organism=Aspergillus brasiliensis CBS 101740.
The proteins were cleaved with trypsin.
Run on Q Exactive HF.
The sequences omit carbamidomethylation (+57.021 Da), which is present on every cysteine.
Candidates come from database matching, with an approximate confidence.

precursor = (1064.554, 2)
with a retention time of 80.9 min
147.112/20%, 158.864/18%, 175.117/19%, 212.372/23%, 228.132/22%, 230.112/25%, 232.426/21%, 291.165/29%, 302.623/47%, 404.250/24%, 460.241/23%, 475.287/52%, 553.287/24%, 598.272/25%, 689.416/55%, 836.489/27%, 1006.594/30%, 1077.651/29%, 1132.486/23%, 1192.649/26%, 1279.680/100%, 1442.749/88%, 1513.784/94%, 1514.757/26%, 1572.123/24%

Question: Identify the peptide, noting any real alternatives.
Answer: ASTQNLAYSDAGLFTIALSGK
P(correct): 0.99
Close rivals: -

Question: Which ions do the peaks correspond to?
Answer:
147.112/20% y1, 158.864/18% ?, 175.117/19% ?, 212.372/23% ?, 228.132/22% int(NL), 230.112/25% int(TQ), 232.426/21% ?, 291.165/29% y3, 302.623/47% ?, 404.250/24% y4, 460.241/23% ?, 475.287/52% y5, 553.287/24% ?, 598.272/25% ?, 689.416/55% y7, 836.489/27% y8, 1006.594/30% y10, 1077.651/29% ?, 1132.486/23% ?, 1192.649/26% y12, 1279.680/100% y13, 1442.749/88% y14, 1513.784/94% y15, 1514.757/26% ?, 1572.123/24% ?

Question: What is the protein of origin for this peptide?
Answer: Cytochrome b-c1 complex subunit 2, mitochondrial (ASPBRDRAFT_56991, A0A1L9UC73), residues 325 to 345.

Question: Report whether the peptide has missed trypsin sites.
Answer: No missed sites.

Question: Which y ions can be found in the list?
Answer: y1, y3, y4, y5, y7, y8, y10, y12, y13, y14 and y15.